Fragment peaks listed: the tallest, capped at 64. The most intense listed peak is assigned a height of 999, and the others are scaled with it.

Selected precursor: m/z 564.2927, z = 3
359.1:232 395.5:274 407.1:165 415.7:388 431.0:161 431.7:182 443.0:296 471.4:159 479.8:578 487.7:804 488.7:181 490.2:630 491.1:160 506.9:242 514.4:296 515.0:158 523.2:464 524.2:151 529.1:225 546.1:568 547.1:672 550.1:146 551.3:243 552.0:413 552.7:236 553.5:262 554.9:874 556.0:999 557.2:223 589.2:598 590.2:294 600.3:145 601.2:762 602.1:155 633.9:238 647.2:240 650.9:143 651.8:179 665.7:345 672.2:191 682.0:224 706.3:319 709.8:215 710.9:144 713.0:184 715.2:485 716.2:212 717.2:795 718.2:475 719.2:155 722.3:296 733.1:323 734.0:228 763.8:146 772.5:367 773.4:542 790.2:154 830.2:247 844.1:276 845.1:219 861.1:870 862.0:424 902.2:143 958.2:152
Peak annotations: 490.2 y4, 589.2 y5, 717.2 y6, 415.7 y7 2+, 479.8 y9 2+, 529.1 y10 2+, 650.9 y12 2+, 715.2 y13 2+, 733.1 b6, 790.2 b7, 395.5 b7 2+, 861.1 b8, 431.0 b8 2+, 487.7 b9 2+, 552.0 b10 2+, 601.2 b11 2+, 665.7 b12 2+, 722.3 b13 2+, 763.8 b14-H2O 2+, 491.1 y4 isotope, 590.2 y5 isotope, 718.2 y6 isotope, 862.0 b8 isotope
Possible sequences: {"NFEENVGALQVELTK": "99%"}
Modifications: none
Formula: C74H119N19O26
Theoretical neutral mass: 1689.8574 Da
Precursor error: -0.6 ppm
Share of listed intensity explained: 46%
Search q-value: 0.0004
Order not shown by the fragments: N1-F2, E4-N5, T14-K15

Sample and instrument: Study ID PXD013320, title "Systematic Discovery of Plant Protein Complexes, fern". Source organism: Ceratopteris richardii. Conditions of this sample: run type: fraction series; material: frond extract; extract: native extract, size exclusion chromatography. The sample was digested using trypsin. Measurements were performed with Orbitrap Fusion as the instrument. Fragments were measured at unit resolution, so match them within 0.5 m/z.